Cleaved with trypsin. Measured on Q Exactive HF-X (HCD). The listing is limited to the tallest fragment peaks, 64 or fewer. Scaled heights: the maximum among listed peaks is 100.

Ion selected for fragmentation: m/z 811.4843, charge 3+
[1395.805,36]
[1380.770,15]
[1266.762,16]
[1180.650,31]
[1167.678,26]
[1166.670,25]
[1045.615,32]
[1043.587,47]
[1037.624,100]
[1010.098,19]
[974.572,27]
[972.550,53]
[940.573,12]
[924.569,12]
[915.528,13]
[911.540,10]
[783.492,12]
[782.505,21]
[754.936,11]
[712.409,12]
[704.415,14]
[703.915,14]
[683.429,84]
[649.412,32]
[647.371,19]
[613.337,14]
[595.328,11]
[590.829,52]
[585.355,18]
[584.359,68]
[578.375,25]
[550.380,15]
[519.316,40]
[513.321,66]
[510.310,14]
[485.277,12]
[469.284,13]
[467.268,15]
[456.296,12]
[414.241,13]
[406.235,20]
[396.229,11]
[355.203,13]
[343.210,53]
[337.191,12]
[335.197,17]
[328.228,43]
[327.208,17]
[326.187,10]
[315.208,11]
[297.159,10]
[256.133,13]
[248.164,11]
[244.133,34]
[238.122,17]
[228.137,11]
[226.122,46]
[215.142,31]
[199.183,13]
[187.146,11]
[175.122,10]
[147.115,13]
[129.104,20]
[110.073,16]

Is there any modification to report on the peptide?
Nope.

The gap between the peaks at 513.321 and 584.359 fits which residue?
Measured gap 71.038 versus residue mass 71.037: a match to alanine (A).

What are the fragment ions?
1037.624 is y11+ | 683.429 is y7+ | 584.359 is y6+ | 513.321 is y5+ | 343.210 is y3+ | 226.122 is b3-H2O+ | 519.316 is y11++ | 1395.805 is b15+ | 244.133 is b3+ | 1045.615 is b23++ | 974.572 is y20++ | 1167.678 is y12+ iso1 | 1166.670 is y12+ | 782.505 is y8+ | 1010.098 is y21++ | 238.122 is PGT-H2O internal | 327.208 is GAVV internal | 1266.762 is b14+ | 1380.770 is y14+ | 467.268 is b6-H2O+ | 510.310 is y11-H2O++ | 613.337 is b8+ | 355.203 is PGTV internal | 414.241 is b5+ | 256.133 is PGT internal | 712.409 is b9+ | 940.573 is y10+ | 456.296 is y4+ | 924.569 is b11+ | 485.277 is b6+ | 396.229 is b5-H2O+ | 754.936 is y15++ | 595.328 is b8-H2O+ | 228.137 is GAV internal | 326.187 is y3-NH3+ | 175.122 is y1+

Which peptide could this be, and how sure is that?
GSVVAAGAVVIKDVEPGTVVAGIPAR (fairly confident, 90%)

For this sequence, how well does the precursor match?
Calculation gives m/z 811.4672, hence an error of +21.0 ppm.

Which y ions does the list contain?
y1, y3, y4, y5, y6, y7, y8, y10, y11, y12, y14, y15, y20 and y21.

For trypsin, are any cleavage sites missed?
1 missed: after K12.